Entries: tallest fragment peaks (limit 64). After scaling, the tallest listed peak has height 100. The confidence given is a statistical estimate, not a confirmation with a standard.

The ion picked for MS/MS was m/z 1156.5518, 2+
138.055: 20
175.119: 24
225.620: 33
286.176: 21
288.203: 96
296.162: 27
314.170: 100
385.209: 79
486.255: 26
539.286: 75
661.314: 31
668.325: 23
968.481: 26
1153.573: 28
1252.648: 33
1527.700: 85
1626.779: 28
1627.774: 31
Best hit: [Acetyl]-ASLATAEVC[Carbamidomethyl]DVNAGHLSNGDLR [99%]
Elemental formula: C94H154N30O36S
Calculated mass: 2311.0863 Da
Backbone bonds with an ion: 11 of 21
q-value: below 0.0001
From protein: 4-hydroxy-4-methyl-2-oxoglutarate aldolase (LOC101250931, A0A3Q7I9Q3)
Location: 2-23
Observed mass: 2311.089 Da
Order not shown by the fragments: A1-L3, A6-E7, C9-D10, N12-A13, G14-L16, S17-D20
Peaks accounted for: 175.119 -> y1, 286.176 -> a3, 288.203 -> y2, 296.162 -> b3-H2O, 314.170 -> b3, 385.209 -> b4, 486.255 -> b5, 539.286 -> b6-H2O, 661.314 -> y6, 668.325 -> b7-H2O, 968.481 -> y9, 1153.573 -> y11, 1252.648 -> y12, 1527.700 -> y14, 1626.779 -> y15, 1627.774 -> y15 M+1

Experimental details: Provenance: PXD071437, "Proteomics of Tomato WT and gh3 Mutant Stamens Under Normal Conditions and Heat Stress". The sample was sourced from Solanum lycopersicum. Conditions of this sample: strain: Micro-Tom; material: stamens from 10 mm floral buds. The sample was digested using trypsin. MS instrument: Q Exactive.